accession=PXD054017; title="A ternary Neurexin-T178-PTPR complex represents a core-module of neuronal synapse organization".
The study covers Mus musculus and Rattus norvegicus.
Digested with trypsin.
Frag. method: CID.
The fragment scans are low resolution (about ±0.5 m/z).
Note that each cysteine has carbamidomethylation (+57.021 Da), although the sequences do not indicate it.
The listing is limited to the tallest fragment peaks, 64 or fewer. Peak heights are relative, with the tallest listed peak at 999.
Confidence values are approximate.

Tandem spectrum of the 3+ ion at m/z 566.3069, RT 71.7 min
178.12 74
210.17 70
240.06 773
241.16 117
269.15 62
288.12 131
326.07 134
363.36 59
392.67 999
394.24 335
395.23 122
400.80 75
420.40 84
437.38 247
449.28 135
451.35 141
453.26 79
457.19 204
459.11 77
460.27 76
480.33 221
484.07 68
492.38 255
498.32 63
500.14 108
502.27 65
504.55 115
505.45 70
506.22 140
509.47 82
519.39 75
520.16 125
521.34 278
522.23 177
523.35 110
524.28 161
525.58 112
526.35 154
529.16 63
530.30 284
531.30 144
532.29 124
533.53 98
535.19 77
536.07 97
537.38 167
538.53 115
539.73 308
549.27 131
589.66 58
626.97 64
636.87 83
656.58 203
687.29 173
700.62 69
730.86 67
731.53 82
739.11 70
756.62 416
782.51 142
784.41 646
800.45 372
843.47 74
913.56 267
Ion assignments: 524.28 -> y4+; 784.41 -> y6+ +PY; 392.67 -> y6++; 449.28 -> y7++ +L; 756.62 -> y12++; 800.45 -> b7+; 400.80 -> b7++; 913.56 -> b8+ +L; 457.19 -> b8++; 687.29 -> y5+ or b6+
Suggested sequence: ALQLCTLLPYYSVR, probable
Formula: C78H125N19O21S; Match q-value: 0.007